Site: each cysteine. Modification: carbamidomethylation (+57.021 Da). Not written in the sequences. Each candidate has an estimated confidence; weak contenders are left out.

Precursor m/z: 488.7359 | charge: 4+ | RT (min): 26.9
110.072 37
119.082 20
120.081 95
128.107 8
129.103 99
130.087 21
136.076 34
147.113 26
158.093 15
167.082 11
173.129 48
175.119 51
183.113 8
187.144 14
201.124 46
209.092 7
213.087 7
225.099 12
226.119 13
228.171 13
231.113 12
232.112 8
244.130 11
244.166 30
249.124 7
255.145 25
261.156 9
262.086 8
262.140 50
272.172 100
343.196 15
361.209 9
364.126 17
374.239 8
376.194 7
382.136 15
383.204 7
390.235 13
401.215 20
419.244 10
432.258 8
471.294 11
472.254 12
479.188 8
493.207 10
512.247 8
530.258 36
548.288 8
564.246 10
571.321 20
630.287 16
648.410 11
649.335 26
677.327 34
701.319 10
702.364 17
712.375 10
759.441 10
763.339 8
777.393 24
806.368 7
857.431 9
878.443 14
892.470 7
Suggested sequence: KVSHQGYGSTTEFEEPR, 99%
Chemical formula: C84H126N24O30; Monoisotopic mass: 1950.9072 Da; Bond coverage: 8 of 16; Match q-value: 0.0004; From protein: Alpha-2-macroglobulin receptor-associated protein (Lrpap1, P55302); Protein positions: 243-259; Protein's organism: Mus musculus; Residues whose order the peaks leave open: K1-V2, S3-G8, S9-T11
Peak identities: 110.072 = imm. H; 120.081 = imm. F; 136.076 = imm. Y; 158.093 = y1-NH3; 175.119 = y1; 228.171 = b2; 255.145 = y2-NH3; 272.172 = y2; 383.204 = y3-H2O; 401.215 = y3; 512.247 = y4-H2O; 530.258 = y4; 677.327 = y5; 806.368 = y6; 857.431 = b8

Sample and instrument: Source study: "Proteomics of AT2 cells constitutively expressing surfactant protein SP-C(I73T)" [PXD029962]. The sample material stems from Mus musculus. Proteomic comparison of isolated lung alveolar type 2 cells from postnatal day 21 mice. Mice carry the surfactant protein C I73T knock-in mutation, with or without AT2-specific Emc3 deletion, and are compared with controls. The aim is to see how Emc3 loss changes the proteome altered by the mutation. Recorded for this sample: strain: C57BL/6J; material: isolated lung alveolar type 2 cells; genotype: wild type (WT/CreERT). enzyme=trypsin. Acquisition: HCD on Q Exactive HF.